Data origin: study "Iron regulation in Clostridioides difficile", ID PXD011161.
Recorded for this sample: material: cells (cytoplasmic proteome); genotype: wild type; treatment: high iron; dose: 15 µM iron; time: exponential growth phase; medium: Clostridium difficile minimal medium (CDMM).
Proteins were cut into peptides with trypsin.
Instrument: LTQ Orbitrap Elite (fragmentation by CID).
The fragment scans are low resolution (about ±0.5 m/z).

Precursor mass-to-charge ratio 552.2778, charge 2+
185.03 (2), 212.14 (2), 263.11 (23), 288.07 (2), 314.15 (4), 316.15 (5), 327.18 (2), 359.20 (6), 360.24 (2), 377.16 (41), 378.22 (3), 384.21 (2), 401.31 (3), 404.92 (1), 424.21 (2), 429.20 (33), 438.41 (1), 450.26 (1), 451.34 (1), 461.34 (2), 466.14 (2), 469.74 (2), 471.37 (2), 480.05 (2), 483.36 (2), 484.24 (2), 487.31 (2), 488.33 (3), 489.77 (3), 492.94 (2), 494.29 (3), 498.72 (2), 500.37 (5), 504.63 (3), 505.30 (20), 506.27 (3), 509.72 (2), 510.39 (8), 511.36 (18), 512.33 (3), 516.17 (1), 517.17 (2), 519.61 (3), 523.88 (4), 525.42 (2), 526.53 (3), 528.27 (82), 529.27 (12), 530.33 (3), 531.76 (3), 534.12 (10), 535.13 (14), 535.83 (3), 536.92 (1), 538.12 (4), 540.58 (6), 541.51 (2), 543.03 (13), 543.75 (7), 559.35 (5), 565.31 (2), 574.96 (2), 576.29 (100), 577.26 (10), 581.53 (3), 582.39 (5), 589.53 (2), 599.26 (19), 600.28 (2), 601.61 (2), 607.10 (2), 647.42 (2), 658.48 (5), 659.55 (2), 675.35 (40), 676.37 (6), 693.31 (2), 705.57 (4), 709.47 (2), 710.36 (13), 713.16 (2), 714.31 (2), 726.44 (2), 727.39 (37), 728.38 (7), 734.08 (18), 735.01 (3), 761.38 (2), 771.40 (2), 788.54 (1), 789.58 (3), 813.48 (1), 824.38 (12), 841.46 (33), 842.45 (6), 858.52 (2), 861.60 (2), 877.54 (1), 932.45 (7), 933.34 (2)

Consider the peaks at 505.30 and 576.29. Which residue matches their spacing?
That is a gap of 70.99, so it matches alanine (A) (residue mass 71.04).

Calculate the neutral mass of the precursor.
1102.541 Da, where the mass equals 2 times (m/z − 1.00728).

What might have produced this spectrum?
NSNIVAQNPF
Certainty: 0.99

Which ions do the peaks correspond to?
263.11,y2
377.16,y3
505.30,y4
576.29,y5
675.35,y6
316.15,b3
429.20,b4
528.27,b5
599.26,b6
727.39,b7
841.46,b8
359.20,y3-H2O
487.31,y4-H2O
511.36,b5-NH3
710.36,b7-NH3
824.38,b8-NH3
401.31,a4
543.03,precursor-H2O++
360.24,y3-H2O isotope
378.22,y3 isotope
506.27,y4 isotope
512.33,b5-NH3 isotope
529.27,b5 isotope
577.26,y5 isotope
600.28,b6 isotope
676.37,y6 isotope
728.38,b7 isotope
842.45,b8 isotope

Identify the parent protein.
P-type Ca(2+) transporter (BN1095_260025, A0A069A961), residues 446 to 455 (shared; other genes: 3).

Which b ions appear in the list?
b3, b4, b5, b6, b7 and b8.

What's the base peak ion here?
m/z 576.29 is y5: the last 5 residues (AQNPF), charge 1+.